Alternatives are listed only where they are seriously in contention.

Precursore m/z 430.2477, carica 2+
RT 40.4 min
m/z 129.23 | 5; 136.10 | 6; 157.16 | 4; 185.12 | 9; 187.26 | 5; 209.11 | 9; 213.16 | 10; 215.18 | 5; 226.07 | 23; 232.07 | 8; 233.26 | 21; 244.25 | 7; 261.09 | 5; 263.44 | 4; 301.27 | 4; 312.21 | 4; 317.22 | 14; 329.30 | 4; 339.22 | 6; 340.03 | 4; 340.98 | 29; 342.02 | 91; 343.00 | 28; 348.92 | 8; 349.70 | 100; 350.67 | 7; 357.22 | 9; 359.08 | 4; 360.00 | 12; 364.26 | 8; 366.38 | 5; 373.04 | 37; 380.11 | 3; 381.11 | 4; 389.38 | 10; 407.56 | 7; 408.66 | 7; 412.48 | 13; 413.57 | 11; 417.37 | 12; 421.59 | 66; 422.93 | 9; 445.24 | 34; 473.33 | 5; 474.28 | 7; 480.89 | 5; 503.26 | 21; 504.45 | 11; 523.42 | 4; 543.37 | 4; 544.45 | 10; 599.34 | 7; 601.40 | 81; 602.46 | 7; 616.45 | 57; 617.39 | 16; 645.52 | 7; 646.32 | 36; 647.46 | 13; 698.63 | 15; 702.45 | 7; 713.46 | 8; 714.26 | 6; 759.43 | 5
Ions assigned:
- y1-18, 129.23
- a2, 185.12
- b2, 213.16
- b3, 342.02
- b6^2+, 357.22
- y3, 389.38
- parent-18^2+, 421.59
- b6, 713.46
Top candidate: VLEENKK
ID confidence: 0.80
Other contenders: -
Precursor neutral mass: 858.481 Da

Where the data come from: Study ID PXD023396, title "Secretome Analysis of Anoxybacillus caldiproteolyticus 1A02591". The sample derives from Thermaerobacillus caldiproteolyticus. Cleavage enzyme: trypsin. Fragmentation: CID; instrument: LTQ Orbitrap Elite. Expect fragment mass errors of up to 0.5 m/z.